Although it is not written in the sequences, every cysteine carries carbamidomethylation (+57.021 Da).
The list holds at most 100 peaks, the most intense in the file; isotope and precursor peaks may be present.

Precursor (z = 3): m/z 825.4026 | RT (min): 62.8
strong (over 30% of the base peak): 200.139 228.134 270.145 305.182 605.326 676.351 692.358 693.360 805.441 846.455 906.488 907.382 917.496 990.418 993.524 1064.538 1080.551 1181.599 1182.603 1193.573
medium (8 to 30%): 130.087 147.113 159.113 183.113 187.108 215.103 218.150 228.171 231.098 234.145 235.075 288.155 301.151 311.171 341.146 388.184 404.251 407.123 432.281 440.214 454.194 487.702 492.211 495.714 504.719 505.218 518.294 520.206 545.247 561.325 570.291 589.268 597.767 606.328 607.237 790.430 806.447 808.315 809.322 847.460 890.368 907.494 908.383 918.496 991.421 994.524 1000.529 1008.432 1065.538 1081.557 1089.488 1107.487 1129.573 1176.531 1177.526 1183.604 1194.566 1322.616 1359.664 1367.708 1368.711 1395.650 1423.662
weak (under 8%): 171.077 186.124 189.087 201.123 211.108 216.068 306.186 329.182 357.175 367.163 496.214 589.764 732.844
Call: M(+15.99)SGDLSSNVTVSVTSSTISSNVASK
Probability: 99%
Runners-up: none in contention
Molecular formula: C99H172N28O43S | Theoretical neutral mass: 2473.1854 Da | Precursor mass error: +0.2 ppm | Backbone bonds with an ion: 20 of 24 | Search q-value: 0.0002 | Source protein: Keratin, type II cytoskeletal 2 epidermal (KRT2, P35908) | Location: 491-515 | Species: Homo sapiens | Residues whose order the peaks leave open: M1-S2, G3-D4, S7-N8, S12-V13
Peak identities:
y_1-NH3: 130.087
y_1: 147.113
VS-CO internal: 159.113
b_2-CH4SO: 171.077
LS-H2O internal: 183.113
VS internal: 187.108
TS internal: 189.087
LS internal: 201.123
y_2: 234.145
b_2: 235.075
y_3-NH3: 288.155
SNV internal: 301.151
y_3: 305.182
y_3 M+1: 306.186
SSNV internal: 388.184
y_4: 404.251
b_4: 407.123
a_5: 492.211
y_5: 518.294
b_5: 520.206
y_6: 605.326
y_6 M+1: 606.328
b_6: 607.237
y_7: 692.358
y_7 M+1: 693.360
y_8: 805.441
y_8 M+1: 806.447
b_8: 808.315
b_8 M+1: 809.322
y_9: 906.488
b_9: 907.382
y_9 M+1: 907.494
b_9 M+1: 908.383
b_10-H2O: 990.418
b_10-H2O M+1: 991.421
y_10: 993.524
y_10 M+1: 994.524
b_10: 1008.432
y_11: 1080.551
y_11 M+1: 1081.557
b_11-H2O: 1089.488
b_12-H2O: 1176.531
b_12-H2O M+1: 1177.526
y_12: 1181.599
y_12 M+1: 1182.603
y_12 M+2: 1183.604
y_14: 1367.708
y_14 M+1: 1368.711
Probable co-eluting peptide: NLTEEM(+15.99)AGLDETIAK (2+), giving y_2 218.150, b_2 228.134, b_3 329.182, y_4 432.281, y_5 561.325, y_6 676.351, y_8 846.455, y_9 917.496, y_11 1193.573, y_12 1322.616, y_13 1423.662

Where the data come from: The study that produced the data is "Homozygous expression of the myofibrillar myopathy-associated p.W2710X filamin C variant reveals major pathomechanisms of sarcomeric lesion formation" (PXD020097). Material from Mus musculus was analysed. Experimental condition: material: soleus muscle fiber sarcoplasm, laser-microdissected; extract: tryptic digest. For digestion, trypsin was used. The instrument in this experiment was Q Exactive.